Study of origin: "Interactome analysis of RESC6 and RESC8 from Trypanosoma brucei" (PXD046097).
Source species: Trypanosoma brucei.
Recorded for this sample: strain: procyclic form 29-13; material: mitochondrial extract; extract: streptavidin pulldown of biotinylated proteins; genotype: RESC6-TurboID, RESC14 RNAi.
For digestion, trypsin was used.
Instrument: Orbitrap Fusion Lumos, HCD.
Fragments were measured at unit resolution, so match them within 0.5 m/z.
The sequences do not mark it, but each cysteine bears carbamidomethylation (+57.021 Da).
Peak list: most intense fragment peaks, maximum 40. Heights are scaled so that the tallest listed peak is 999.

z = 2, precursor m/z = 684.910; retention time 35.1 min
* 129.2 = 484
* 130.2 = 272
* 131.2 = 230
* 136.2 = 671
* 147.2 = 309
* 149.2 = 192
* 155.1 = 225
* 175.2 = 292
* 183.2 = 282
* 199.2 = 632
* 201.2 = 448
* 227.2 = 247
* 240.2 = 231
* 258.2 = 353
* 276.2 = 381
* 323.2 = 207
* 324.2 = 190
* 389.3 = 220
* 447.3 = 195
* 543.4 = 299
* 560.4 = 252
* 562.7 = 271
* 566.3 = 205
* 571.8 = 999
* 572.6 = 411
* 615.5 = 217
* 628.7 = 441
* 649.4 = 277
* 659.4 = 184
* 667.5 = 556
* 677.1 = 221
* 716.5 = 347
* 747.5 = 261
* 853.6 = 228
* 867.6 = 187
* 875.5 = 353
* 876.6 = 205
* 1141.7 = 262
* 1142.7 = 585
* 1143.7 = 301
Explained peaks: [(147.2, "y_1"), (276.2, "y_2"), (389.3, "y_3"), (747.5, "y_6"), (875.5, "y_7"), (543.4, "y_9²⁺"), (1142.7, "y_10"), (571.8, "y_10²⁺"), (628.7, "y_11²⁺"), (227.2, "b_2"), (129.2, "y_1-H2O"), (258.2, "y_2-H2O"), (199.2, "a_2"), (876.6, "y_7 iso1"), (1143.7, "y_10 iso1")]
Best match: ILGPIKEQTIEK
Confidence: very strong, 99%
Mods: none
Chemical formula: C62H109N15O19
Theoretical neutral mass: 1367.8024 Da
Explained intensity: 46%
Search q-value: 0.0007
Species: Trypanosoma brucei
Stretches of unproven order: P4-I5, E7-T9